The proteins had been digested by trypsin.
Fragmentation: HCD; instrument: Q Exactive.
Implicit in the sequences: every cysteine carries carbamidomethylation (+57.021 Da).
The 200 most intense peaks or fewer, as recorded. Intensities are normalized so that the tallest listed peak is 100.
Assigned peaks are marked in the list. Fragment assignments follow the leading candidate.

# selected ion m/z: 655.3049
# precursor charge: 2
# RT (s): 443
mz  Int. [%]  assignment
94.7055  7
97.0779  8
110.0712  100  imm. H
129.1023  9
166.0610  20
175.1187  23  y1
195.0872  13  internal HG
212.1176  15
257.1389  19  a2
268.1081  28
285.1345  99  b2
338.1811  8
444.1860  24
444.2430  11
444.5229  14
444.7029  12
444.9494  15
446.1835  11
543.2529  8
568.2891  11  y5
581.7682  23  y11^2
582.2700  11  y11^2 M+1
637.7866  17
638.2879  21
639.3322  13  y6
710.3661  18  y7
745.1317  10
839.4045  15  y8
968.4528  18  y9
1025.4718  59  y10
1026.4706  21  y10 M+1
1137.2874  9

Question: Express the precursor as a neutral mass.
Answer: (m/z − 1.00728) × 2 = 1308.595 Da.

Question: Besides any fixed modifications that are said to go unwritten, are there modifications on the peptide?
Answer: Negative.

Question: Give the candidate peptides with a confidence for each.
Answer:
1) FHGEEAAANAHR [confident, 99%]